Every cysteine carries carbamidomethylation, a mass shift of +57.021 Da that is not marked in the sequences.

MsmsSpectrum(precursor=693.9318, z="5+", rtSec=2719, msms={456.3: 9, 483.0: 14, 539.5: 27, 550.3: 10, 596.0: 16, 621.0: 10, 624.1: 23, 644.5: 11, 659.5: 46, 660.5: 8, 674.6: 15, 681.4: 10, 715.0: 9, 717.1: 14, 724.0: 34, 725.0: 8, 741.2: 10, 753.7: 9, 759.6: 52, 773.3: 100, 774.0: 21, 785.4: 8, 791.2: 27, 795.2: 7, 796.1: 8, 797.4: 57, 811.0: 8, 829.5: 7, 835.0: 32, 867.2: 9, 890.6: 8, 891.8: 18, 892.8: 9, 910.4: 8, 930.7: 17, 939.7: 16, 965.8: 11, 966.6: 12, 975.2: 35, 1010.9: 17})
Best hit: YGSHKDLYILMSHTSGSAAEAFAHTMQDLQR
ID confidence: very strong
Modifications: none | Elemental formula: C150H229N43O48S2 | Calculated monoisotopic mass: 3464.6242 Da | Precursor error: -0.4 ppm | Intensity explained: 53% | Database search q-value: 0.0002 | Measured neutral mass: 3464.623 Da | Order not fixed by the main ion series: Y1-Y8, M11-T14, G16-S17, E20-A21, A23-R31
Marked peaks:
mz,ion
797.4,y22+++
759.6,y21+++ or y13++
659.5,y5+ or y11++
975.2,b18++
724.0,y12++
835.0,y23+++
539.5,b9++
624.1,y10++
1010.9,b19++
596.0,b10++
939.7,b17++
483.0,b8++
550.3,y9++
867.2,y16++
910.4,y17++
795.2,y14++
829.5,y15-H2O++

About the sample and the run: Sample species: Mus musculus. The study asks which retinal proteins change with elevated intraocular pressure in the magnetic microbead mouse model of glaucoma, with sex as a biological variable. Retinas from male and female ocular hypertensive and normotensive mice (n=4 per group) were analysed by label-free shotgun proteomics, with duplicate injections. The proteins underwent trypsin digestion. Acquired on LTQ Orbitrap Velos. The fragment scans are low resolution (about ±0.5 m/z).